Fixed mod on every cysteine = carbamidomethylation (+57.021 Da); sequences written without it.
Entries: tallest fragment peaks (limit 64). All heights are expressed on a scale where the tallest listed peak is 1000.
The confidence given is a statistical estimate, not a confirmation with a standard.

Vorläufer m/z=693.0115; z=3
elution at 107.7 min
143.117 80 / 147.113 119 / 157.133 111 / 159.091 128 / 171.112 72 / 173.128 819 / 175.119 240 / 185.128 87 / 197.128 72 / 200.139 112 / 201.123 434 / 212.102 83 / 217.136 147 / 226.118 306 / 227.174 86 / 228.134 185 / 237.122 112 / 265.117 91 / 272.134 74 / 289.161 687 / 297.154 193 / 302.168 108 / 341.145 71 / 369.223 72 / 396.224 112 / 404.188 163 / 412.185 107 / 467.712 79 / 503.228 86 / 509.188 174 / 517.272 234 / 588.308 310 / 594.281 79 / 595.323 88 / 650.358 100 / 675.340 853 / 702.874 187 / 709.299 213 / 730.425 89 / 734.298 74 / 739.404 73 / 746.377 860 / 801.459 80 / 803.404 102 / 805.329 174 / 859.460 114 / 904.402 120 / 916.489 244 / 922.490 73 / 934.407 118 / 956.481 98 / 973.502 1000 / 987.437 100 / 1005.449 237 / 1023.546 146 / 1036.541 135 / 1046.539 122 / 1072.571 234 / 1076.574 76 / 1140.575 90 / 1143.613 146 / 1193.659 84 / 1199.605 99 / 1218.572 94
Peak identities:
175.12  y1
289.16  y2
404.19  y3
517.27  y4
588.31  y5
675.34  y6
746.38  y7
859.46  y8
916.49  y9
973.50  y10
1072.57  y11
1143.61  y12
201.12  b2
302.17  b3
594.28  b5
709.30  b6
934.41  b8
1005.45  b9
272.13  y2-NH3
956.48  y10-NH3
987.44  b9-H2O
173.13  a2
143.12  internal AV-CO
157.13  internal LA-CO
171.11  internal AV
185.13  internal LA
226.12  internal PQ
228.13  internal AVG
237.12  internal TY-CO
265.12  internal TY
297.15  internal PQA
341.15  internal DPQ
396.22  internal PQAV
412.19  internal DPQA
509.19  internal TYED
Hits: {"TVTYEDPQAVGGLASALDNR": "99%"}
Molecular formula: C88H141N25O33; Calculated mass: 2076.0124 Da; Bond coverage: 16 of 19; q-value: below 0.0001; Protein: TOM1-like protein 2 (Tom1l2, Q5SRX1); Precursor neutral mass: 2076.013 Da; Stretches of unproven order: T1-V2, Y4-E5, P7-Q8

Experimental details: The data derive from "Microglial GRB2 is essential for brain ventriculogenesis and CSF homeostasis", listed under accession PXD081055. The sample derives from Mus musculus. Experimental condition: material: whole brain; genotype: microglia-specific Grb2 knockout (Cx3cr1-Cre Grb2 fl/fl); health: hydrocephalus. Digestion of the proteins employed trypsin. Data were collected with HCD fragmentation on Q Exactive Plus.